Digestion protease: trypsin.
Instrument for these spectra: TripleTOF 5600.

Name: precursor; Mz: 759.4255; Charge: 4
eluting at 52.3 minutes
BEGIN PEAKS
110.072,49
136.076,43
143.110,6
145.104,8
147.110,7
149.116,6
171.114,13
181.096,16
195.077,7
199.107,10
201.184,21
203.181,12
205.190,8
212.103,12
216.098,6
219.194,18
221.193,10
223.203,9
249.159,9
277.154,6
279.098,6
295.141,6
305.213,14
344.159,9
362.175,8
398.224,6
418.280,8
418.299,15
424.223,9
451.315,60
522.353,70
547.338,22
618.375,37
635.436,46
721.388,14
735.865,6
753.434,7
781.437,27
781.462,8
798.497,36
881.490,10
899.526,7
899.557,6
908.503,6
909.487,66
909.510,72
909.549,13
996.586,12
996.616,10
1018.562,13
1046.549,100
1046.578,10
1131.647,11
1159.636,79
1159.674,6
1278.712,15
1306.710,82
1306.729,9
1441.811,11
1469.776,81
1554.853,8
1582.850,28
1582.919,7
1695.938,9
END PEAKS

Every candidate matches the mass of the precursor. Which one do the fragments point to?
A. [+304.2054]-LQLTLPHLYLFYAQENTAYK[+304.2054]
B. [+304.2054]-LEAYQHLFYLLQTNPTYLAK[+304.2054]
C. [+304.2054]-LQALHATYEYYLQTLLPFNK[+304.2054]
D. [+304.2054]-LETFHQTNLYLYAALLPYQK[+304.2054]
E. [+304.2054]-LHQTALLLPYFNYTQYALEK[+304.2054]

Answer: B, [+304.2054]-LEAYQHLFYLLQTNPTYLAK[+304.2054]. Matches among the b and y ions: 3 for A, 17 for B, 2 for C, 3 for D and 2 for E.

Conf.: 99%
Labelled peaks: 1046.549 (b6) | 1306.710 (b8) | 1469.776 (b9) | 1159.636 (b7) | 522.353 (y2) | 909.487 (b5) | 451.315 (y1) | 110.072 (immonium H) | 635.436 (y3) | 136.076 (immonium Y) | 618.375 (b3) | 798.497 (y4) | 1582.850 (b10) | 781.437 (b4) | 547.338 (b2) | 181.096 (int. PT-18) | 418.299 (b1) | 1278.712 (a8) | 305.213 (whole tag) | 171.114 (int. PT-28) | 1018.562 (a6) | 212.103 (int. NP) | 1131.647 (a7) | 199.107 (int. PT) | 996.616 (y6) | 249.159 (int. YL-28) | 424.223 (int. LFY) | 1695.938 (b11) | 781.462 (y4-17) | 1554.853 (a10) | 277.154 (int. YL) | 216.098 (int. TN) | 899.557 (y5)